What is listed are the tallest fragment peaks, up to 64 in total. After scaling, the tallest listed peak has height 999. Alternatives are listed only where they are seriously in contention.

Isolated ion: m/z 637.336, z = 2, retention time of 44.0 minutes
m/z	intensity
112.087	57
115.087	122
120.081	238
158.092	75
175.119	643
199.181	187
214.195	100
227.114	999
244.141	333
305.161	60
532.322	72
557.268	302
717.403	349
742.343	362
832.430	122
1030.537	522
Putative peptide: SRPTDANPLFR
Estimated probability: 99%
Close rivals: none found
PTMs: none; Formula: C55H88N18O17; Calculated monoisotopic mass: 1272.6575 Da; Bonds covered: 5 of 10; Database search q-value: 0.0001; Neutral mass: 1272.657 Da; Order taken from the database: S1-R2, P3-T4, A6-N7, P8-F10
Ions assigned:
- immonium R-NH3, 112.09
- immonium F, 120.08
- y1-NH3, 158.09
- y1, 175.12
- b2-NH3, 227.11
- b2, 244.14
- y2-NH3, 305.16
- y4, 532.32
- b5, 557.27
- y6, 717.40
- b7, 742.34
- y7, 832.43
- y9, 1030.54

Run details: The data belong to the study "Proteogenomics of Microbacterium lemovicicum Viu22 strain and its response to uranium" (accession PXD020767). Species sampled: Microbacterium sp. LEw-1055. Sample details: strain: Viu22. Proteins were proteolysed with trypsin. Run on Q Exactive HF.